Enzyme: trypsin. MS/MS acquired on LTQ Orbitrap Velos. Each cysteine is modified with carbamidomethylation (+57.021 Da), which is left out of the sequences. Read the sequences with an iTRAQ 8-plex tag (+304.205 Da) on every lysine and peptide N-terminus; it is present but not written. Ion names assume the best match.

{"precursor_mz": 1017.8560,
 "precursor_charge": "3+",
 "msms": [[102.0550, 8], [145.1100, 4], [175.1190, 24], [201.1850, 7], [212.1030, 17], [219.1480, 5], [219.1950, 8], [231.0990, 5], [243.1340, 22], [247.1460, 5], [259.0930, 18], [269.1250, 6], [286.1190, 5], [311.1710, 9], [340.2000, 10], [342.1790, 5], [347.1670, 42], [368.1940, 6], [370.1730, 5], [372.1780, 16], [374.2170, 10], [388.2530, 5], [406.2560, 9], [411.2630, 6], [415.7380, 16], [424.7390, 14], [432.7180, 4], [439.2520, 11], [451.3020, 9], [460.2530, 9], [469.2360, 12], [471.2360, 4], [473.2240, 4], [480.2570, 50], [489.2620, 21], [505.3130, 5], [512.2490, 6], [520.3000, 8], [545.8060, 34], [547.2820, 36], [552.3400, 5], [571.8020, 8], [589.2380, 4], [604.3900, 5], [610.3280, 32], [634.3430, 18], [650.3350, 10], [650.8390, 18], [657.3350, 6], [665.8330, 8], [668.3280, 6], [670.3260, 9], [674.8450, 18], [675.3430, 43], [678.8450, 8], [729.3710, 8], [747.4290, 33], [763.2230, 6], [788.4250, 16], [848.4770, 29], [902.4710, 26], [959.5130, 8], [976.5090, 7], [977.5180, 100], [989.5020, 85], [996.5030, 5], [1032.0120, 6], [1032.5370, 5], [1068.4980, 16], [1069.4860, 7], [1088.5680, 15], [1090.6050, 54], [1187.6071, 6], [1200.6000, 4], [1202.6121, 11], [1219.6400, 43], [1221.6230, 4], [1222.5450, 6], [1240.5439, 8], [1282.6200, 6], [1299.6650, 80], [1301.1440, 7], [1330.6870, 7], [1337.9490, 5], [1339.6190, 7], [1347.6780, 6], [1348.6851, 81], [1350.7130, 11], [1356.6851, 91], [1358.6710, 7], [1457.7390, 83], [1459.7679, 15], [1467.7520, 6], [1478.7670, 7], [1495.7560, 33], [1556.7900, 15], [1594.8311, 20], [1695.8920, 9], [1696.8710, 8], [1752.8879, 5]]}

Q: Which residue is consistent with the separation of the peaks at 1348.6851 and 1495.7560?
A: They sit 147.0709 apart, and that matches phenylalanine (F) (residue mass 147.0684).

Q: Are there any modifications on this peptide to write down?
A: Yes, namely deamidation on Q9.

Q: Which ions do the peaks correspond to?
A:
175.12	y1 +R
347.17	y3 +GD
460.25	y4 +I
547.28	y5 +S
675.34	y6 +Q
788.43	y7 +I
902.47	y8 +N
989.50	y9 +S
1088.57	y10 +V
1202.61	y11 +N
1299.67	y12 +P
650.34	y12++
1356.69	y13 +G
678.85	y13++
1457.74	y14 +T
729.37	y14++
1556.79	y15 +V
406.26	b1 +T
520.30	b2 +N
634.34	b3 +N
747.43	b4 +L
848.48	b5 +T
977.52	b6 +E
1090.61	b7 +L
1219.64	b8 +E
1348.69	b9 +Q(+0.98)
1495.76	b10 +F
1594.83	b11 +V
1752.89	b13 +TG
657.34	y6-H2O
670.33	y13-NH3++
1200.60	y22-H2O++
959.51	b6-H2O
1330.69	b9-H2O
1467.75	a10
212.10	int PN
219.15	int FV-CO
231.10	int TE
243.13	int EL
247.15	int FV
259.09	int EQ(+0.98)
269.13	int GPN
311.17	int PNV
342.18	int NNL
368.19	int GPNV
370.17	int TGPN
372.18	int ELE
473.22	int TELE
512.25	int PNVSN
102.06	E immonium

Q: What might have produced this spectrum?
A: TNNLTELEQ(+0.98)FVTGPNVSNIQSIGDR
Estimated confidence: 99%

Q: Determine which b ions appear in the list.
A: b1, b2, b3, b4, b5, b6, b7, b8, b9, b10, b11 and b13.